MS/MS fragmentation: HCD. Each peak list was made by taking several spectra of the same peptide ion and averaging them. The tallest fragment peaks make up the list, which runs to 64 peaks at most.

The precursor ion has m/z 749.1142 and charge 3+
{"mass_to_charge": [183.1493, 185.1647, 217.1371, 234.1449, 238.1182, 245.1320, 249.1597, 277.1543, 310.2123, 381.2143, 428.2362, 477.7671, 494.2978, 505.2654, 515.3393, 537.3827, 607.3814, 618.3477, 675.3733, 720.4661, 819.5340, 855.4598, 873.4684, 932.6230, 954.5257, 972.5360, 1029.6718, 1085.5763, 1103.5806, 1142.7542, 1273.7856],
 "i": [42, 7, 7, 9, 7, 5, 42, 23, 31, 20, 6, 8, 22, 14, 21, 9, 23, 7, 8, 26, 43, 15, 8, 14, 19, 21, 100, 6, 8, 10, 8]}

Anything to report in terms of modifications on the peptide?
No modifications to list.

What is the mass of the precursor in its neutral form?
From (m/z − 1.00728) × 3 we get 2244.321 Da.

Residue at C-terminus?
That is lysine (K).

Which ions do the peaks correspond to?
internal ML-CO 217.1371; y2 234.1449; internal ML 245.1320; a2 249.1597; b2 277.1543; internal PIV 310.2123; y3 381.2143; y4 494.2978; b4 505.2654; y9^2+ 515.3393; y5 607.3814; b5 618.3477; b6 675.3733; y6 720.4661; y7 819.5340; b8-H2O 855.4598; b8 873.4684; y8 932.6230; b9-H2O 954.5257; b9 972.5360; y9 1029.6718; b10-H2O 1085.5763; b10 1103.5806; y10 1142.7542; y11 1273.7856

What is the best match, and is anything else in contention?
- YILDLGPTVMLPIVIIIFSK	0.99

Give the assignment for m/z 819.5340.
The ion y7 accounts for m/z 819.5340: the last 7 residues (VIIIFSK), charge 1+.